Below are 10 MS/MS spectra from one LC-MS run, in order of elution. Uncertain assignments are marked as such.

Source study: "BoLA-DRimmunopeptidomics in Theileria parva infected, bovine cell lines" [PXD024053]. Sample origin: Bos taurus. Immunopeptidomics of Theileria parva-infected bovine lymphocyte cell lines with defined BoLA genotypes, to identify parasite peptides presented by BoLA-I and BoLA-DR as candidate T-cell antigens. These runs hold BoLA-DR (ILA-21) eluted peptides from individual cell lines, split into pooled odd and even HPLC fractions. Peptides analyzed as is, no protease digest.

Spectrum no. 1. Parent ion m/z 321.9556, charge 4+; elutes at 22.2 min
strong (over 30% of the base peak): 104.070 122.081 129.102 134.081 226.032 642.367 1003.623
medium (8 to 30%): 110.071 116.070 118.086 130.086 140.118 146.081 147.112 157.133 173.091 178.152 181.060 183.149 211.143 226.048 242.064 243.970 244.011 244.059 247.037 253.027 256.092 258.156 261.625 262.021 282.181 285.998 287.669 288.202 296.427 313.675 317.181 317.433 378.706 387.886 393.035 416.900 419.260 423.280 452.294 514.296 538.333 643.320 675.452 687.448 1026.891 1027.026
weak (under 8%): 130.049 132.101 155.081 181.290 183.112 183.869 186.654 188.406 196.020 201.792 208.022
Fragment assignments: {"y1 +K": 147.112, "y4 +SGK": 419.260, "y6 +KK": 675.452, "y8²⁺ +GI": 423.280, "y10 +TG": 1003.623, "b2 +PL": 211.143, "b3 +A": 282.181, "y1-H2O": 129.102, "y1-NH3": 130.086, "a2": 183.149}
Peptide call: PLATGGIKKSGKK [0.90]
Molecular formula: C57H105N17O16
Explained intensity: 18%
Precursor neutral mass: 1283.793 Da

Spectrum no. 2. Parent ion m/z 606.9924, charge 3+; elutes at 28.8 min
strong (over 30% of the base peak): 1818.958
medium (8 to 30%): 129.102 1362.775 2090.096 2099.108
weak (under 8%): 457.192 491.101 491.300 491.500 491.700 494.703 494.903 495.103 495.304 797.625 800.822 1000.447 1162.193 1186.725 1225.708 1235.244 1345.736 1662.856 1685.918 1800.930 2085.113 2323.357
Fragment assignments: {"y4": 457.192, "y8": 1000.447, "y14": 1662.856, "b10": 1225.708, "b11 +H": 1362.775, "b14 +PPE": 1685.918, "b11-NH3": 1345.736, "p": 1818.958}
Peptide call: RPPKIQVYSRHPPED [0.90]
Molecular formula: C81H127N25O23
Explained intensity: 62%
Precursor neutral mass: 1817.955 Da

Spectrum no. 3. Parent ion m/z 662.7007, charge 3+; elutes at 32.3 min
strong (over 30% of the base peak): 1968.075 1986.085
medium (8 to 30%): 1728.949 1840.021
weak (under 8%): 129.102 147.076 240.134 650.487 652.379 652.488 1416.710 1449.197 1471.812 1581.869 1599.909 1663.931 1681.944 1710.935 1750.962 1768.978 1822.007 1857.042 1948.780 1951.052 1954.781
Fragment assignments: {"y1 +Q": 147.076, "y13": 1471.812, "y14 +K": 1599.909, "y15 +E": 1728.949, "y16 +K": 1857.042, "b14": 1681.944, "b15 +S": 1768.978, "b16 +A": 1840.021, "y15-H2O": 1710.935, "b2-H2O": 240.134, "b14-H2O": 1663.931, "b15-H2O": 1750.962, "b16-H2O": 1822.007, "p": 1986.085}
Peptide call: EKEKLIEVERVKAESAQ [0.90]
Molecular formula: C85H148N24O30
Explained intensity: 66%
Precursor neutral mass: 1985.080 Da

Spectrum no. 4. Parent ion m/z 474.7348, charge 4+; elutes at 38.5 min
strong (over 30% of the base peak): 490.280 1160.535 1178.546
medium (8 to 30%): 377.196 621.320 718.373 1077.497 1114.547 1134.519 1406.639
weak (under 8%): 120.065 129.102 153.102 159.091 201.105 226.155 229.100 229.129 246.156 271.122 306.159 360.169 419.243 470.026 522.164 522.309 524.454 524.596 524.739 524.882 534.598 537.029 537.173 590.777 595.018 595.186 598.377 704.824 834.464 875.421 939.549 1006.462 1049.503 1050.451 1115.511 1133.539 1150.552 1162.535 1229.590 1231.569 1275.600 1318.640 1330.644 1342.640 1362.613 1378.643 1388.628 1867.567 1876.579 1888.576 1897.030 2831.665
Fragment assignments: {"y2 +RA": 246.156, "y3 +M": 377.196, "y4 +L": 490.280, "y5 +M": 621.320, "y6 +P": 718.373, "b2 +KP": 226.155, "b7": 875.421, "b8 +M": 1006.462, "b9 +A": 1077.497, "b10 +T": 1178.546, "b11 +P": 1275.600, "b12 +M": 1406.639, "y2-NH3": 229.129, "b10-CH4SO": 1114.547, "b10-H2O": 1160.535, "b12-CH4SO": 1342.640, "b12-H2O": 1388.628, "a9": 1049.503, "a10": 1150.552, "a12": 1378.643, "internal PM-CO": 201.105, "internal PM": 229.100}
Peptide call: KPM[Oxidation]SQMRMATPMLMRA [0.55]; alternatively KPMSQM[Oxidation]RMATPMLMRA [0.35]; alternatively KPMSQMRM[Oxidation]ATPMLMRA [0.10]
Precursor neutral mass: 1894.910 Da

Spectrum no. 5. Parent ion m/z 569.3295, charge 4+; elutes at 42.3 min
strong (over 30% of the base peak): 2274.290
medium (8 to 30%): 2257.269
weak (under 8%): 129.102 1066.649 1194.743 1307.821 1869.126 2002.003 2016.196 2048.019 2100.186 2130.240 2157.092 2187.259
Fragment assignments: {"y8": 1066.649, "y9 +K": 1194.743, "y10 +L": 1307.821, "y14": 1869.126, "y15 +F": 2016.196, "y16 +N": 2130.240, "y17 +G": 2187.259, "b17": 2100.186, "p": 2274.290}
Peptide call: SGNFYRNKLKYLAFLRKR [0.90]
Molecular formula: C106H168N32O24
Explained intensity: 83%
Precursor neutral mass: 2273.289 Da

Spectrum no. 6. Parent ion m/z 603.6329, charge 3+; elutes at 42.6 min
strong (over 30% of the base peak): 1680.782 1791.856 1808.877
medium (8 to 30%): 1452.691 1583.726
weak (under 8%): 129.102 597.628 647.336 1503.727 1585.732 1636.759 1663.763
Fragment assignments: {"y5": 647.336, "y12": 1452.691, "y13 +M": 1583.726, "y14 +P": 1680.782, "b13": 1503.727, "y14-NH3": 1663.763, "p-H2O³⁺": 597.628, "p": 1808.877}
Peptide call: KPMSQMRMATPMLMR [0.90]
Molecular formula: C74H133N23O19S5
Explained intensity: 85%
Precursor neutral mass: 1807.877 Da

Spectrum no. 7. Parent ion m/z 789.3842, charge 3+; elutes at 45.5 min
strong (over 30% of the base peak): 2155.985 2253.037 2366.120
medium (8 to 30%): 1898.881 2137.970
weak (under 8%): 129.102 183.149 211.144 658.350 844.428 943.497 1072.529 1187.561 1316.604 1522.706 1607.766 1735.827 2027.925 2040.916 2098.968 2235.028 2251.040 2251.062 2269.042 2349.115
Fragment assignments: {"y5": 658.350, "y6 +W": 844.428, "y7 +V": 943.497, "y8 +E": 1072.529, "y9 +D": 1187.561, "y10 +E": 1316.604, "y12 +YK": 1607.766, "y13 +Q": 1735.827, "y14 +Y": 1898.881, "y15 +E": 2027.925, "y16 +A": 2098.968, "y17 +G": 2155.985, "y18 +P": 2253.037, "b2 +LP": 211.144, "b13": 1522.706, "b18": 2251.062, "y17-H2O": 2137.970, "y18-H2O": 2235.028, "a2": 183.149, "p": 2366.120}
Peptide call: LPGAEYQYKEDEVWEERKP [0.99]
Molecular formula: C107H156N26O35
Explained intensity: 95%
Precursor neutral mass: 2365.131 Da

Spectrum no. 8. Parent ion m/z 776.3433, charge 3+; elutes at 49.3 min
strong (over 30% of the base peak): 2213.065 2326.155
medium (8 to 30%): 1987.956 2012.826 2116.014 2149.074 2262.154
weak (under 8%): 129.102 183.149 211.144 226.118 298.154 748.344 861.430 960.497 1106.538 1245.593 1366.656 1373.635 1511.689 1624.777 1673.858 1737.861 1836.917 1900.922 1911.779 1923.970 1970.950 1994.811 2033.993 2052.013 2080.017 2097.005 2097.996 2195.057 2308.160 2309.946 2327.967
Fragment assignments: {"y16": 1911.779, "y17 +T": 2012.826, "y17-H2O": 1994.811, "b2-NH3": 298.154}
Peptide call: WKTGMFERMSLQTDEDEHS [0.60]
Precursor neutral mass: 2326.008 Da

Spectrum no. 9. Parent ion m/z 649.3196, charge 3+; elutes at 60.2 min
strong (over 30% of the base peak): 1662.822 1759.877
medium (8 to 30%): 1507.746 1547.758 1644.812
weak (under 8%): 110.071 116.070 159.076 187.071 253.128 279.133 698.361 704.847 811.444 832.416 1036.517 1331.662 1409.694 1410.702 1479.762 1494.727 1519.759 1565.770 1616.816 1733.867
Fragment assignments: {"y1 +P": 116.070, "y2 +H": 253.128, "y11": 1331.662, "y12 +Y": 1494.727, "y13 +A": 1565.770, "y14 +P": 1662.822, "y15 +P": 1759.877, "b2 +DA": 187.071, "y13-H2O": 1547.758, "y14-H2O": 1644.812, "a2": 159.076, "imm. H": 110.071}
Peptide call: DAPPAYSELYRPSFVHP [0.90]
Molecular formula: C91H128N22O26
Explained intensity: 82%
Precursor neutral mass: 1944.937 Da

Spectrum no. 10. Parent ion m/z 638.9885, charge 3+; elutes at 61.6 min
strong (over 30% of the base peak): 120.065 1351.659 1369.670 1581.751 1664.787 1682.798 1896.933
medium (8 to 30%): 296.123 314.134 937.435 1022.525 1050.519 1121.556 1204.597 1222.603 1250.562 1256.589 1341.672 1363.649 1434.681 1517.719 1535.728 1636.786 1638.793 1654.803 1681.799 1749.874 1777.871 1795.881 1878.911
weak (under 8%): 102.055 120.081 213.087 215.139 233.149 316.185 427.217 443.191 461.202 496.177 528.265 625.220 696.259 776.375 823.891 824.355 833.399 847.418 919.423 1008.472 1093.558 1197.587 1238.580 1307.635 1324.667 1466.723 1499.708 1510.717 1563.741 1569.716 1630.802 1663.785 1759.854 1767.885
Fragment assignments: {"y1 +T": 120.065, "y2 +L": 233.149, "b5": 496.177, "b6 +E": 625.220, "b7 +A": 696.259, "b8 +K": 824.355, "b9 +L": 937.435, "b10 +I": 1050.519, "b11 +A": 1121.556, "b12 +T": 1222.603, "b13 +F": 1369.670, "b14 +P": 1466.723, "b15 +D": 1581.751, "b16 +T": 1682.798, "b17 +L": 1795.881, "y1-H2O": 102.055, "y2-H2O": 215.139, "y3-H2O": 316.185, "y5-H2O": 528.265, "y7-H2O": 776.375, "y8-H2O": 847.418, "b9-H2O": 919.423, "b12-H2O": 1204.597, "b13-H2O": 1351.659, "b15-H2O": 1563.741, "b16-H2O": 1664.787, "b17-H2O": 1777.871, "a10": 1022.525, "a11": 1093.558, "a13": 1341.672, "a16": 1654.803, "a17": 1767.885, "internal PD": 213.087, "internal PDT-H2O": 296.123, "internal PDT": 314.134, "internal PDTL": 427.217, "internal TFPD": 461.202, "imm. F": 120.081}
Peptide call: GDDAHEAKLIATFPDTLT [0.99]
Molecular formula: C84H131N21O30
Explained intensity: 73%
Precursor neutral mass: 1913.944 Da